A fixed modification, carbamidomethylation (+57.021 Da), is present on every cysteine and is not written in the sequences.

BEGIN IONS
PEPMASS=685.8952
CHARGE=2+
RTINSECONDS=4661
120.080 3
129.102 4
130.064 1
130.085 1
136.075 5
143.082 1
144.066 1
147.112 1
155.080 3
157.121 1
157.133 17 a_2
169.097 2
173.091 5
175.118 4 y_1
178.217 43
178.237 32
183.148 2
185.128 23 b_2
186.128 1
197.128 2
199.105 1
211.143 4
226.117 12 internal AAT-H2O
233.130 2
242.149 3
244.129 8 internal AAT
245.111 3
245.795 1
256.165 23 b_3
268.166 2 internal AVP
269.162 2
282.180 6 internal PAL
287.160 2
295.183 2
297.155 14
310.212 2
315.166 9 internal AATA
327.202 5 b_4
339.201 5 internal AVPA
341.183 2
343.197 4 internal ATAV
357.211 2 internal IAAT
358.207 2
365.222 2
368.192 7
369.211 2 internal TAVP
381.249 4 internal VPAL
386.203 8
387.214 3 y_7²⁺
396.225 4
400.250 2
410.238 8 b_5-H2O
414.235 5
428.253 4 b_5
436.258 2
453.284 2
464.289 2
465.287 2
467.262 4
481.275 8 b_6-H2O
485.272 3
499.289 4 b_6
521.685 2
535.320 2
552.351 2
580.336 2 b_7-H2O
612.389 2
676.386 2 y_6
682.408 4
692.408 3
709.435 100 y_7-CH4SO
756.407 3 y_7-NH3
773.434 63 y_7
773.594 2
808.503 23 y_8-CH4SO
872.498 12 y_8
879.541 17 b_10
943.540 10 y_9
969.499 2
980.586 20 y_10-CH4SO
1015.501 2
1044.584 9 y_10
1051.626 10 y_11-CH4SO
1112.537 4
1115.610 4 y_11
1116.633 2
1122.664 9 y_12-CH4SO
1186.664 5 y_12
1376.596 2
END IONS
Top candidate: AIAATAVPALVM[Oxidation]AR
Conf.: near certain
Modified residues: oxidation on M12 | Calculated monoisotopic mass: 1369.7752 Da | Error: +0.5 ppm | Matched intensity: 67% | Bonds covered: 9 of 13 | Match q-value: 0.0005 | Termini: one end was not made by the enzyme | Residues the ladder does not order: A1-I2, A9-L10, V11-A13

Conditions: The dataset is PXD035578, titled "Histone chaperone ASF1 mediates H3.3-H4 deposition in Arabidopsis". The sample is from Arabidopsis thaliana. Conditions of this sample: strain: Col-0; method: IP-MS, 140 min gradient, Orbitrap. enzyme=trypsin. Fragmented using HCD.